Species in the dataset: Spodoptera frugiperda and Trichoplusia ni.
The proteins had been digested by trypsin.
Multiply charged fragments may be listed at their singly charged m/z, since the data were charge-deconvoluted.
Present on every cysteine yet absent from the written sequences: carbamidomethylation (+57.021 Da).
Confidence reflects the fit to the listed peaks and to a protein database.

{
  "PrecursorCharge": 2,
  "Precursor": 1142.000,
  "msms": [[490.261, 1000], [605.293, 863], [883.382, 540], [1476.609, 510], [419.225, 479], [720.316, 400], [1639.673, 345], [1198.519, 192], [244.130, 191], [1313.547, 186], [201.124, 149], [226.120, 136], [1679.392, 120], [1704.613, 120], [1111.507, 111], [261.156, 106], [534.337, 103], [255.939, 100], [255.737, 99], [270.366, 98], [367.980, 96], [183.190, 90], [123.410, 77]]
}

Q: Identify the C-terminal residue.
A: K, lysine.

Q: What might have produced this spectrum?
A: GVSLGETYYDSDIYDN(deam)AGTGGK, almost certain

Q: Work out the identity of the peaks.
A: int SL 201.124, b3-H2O 226.120, b3 244.130, y3 261.156, y5 419.225, y6 490.261, y7 605.293, y8 720.316, y9 883.382, y12 1198.519, y13 1313.547, y14 1476.609, y15 1639.673

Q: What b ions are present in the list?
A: b3.

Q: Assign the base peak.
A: The signal at m/z 490.261 is annotated y6: the last 6 residues (AGTGGK), charge 1+.

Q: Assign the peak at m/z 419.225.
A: The peak at m/z 419.225 is assigned to y5, which represents the last 5 residues (GTGGK), charge 1+.